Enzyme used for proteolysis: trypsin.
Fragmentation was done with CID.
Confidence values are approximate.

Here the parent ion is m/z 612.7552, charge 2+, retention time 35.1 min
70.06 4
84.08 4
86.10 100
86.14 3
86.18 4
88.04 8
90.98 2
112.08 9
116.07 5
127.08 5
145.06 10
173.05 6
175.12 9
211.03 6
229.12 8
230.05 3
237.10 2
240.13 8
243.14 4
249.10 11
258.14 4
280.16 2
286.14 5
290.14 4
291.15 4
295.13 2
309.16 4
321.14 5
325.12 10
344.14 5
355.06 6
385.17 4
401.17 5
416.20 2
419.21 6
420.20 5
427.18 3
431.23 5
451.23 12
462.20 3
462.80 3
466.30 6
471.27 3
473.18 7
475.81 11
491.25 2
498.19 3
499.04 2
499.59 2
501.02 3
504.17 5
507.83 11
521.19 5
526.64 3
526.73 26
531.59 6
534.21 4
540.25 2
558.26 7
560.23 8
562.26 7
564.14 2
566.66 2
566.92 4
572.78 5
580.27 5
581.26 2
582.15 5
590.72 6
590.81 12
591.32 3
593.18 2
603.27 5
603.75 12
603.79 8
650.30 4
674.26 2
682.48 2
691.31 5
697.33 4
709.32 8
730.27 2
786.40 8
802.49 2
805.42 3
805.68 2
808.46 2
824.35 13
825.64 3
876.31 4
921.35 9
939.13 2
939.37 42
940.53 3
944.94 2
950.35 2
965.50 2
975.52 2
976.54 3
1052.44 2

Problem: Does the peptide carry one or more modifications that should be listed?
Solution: None.

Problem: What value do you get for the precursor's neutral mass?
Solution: Evaluating 2 × (m/z − 1.00728) gives 1223.496 Da.

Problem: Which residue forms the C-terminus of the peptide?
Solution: Arginine, symbol R.

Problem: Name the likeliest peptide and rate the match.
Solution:
1) GDIDDEEFER 0.99

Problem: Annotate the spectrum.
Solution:
86.10,Imm-L/I
88.04,Imm-D
145.06,a2
173.05,b2
175.12,y1
229.12,int(DI)
258.14,a3
286.14,b3
344.14,int(DID)
401.17,b4
451.23,y3
498.19,b5-H2O
521.19,int(DEEF)
526.73,y8²⁺
562.26,y4-H2O
580.27,y4
603.75,p-H2O²⁺
691.31,y5-H2O
709.32,y5
824.35,y6
921.35,b8
939.37,y7
1052.44,y8

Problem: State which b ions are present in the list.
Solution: b2, b3, b4 and b8.

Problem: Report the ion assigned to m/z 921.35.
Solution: The peak at m/z 921.35 is the ion b8, which here means the first 8 residues (GDIDDEEF), charge 1+.

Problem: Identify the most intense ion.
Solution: m/z: 86.10 | Ion: Imm-L/I | Description: the immonium ion of leucine or isoleucine